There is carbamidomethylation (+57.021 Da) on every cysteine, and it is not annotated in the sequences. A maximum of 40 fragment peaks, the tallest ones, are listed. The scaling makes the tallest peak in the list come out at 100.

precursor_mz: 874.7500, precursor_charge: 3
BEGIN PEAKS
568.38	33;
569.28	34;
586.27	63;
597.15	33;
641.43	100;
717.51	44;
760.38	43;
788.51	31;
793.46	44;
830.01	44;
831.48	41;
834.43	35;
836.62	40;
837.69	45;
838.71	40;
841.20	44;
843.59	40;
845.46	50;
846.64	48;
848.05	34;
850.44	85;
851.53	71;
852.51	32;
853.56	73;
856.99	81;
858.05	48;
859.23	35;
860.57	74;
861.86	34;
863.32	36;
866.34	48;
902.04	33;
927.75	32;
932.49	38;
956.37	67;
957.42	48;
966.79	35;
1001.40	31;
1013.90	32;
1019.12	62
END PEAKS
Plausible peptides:
- NISGTLPGQPVAQDPSGTAAYAYQES [uncertain, 60%]
- other [uncertain, 40%]
Peak annotations:
BEGIN PEAKS
568.38	33 unknown;
569.28	34 unknown;
586.27	63 b6;
597.15	33 y5;
641.43	100 unknown;
717.51	44 unknown;
760.38	43 y6;
788.51	31 unknown;
793.46	44 unknown;
830.01	44 unknown;
831.48	41 y7;
834.43	35 unknown;
836.62	40 unknown;
837.69	45 unknown;
838.71	40 unknown;
841.20	44 unknown;
843.59	40 unknown;
845.46	50 unknown;
846.64	48 unknown;
848.05	34 unknown;
850.44	85 unknown;
851.53	71 unknown;
852.51	32 unknown;
853.56	73 unknown;
856.99	81 unknown;
858.05	48 unknown;
859.23	35 unknown;
860.57	74 unknown;
861.86	34 unknown;
863.32	36 unknown;
866.34	48 unknown;
902.04	33 unknown;
927.75	32 unknown;
932.49	38 unknown;
956.37	67 unknown;
957.42	48 unknown;
966.79	35 unknown;
1001.40	31 unknown;
1013.90	32 b21(2+);
1019.12	62 unknown
END PEAKS

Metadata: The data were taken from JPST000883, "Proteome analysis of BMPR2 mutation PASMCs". Taxon: Mus musculus. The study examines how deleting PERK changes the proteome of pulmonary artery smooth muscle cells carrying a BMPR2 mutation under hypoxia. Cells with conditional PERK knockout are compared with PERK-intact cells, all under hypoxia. Recorded for this sample: material: pulmonary artery smooth muscle cells; genotype: BMPR2 mutant, PERK conditional knockout; treatment: hypoxia. The proteins were cleaved with trypsin. Instrument for these spectra: Orbitrap Fusion ETD. Fragment m/z values are accurate only to about 0.5.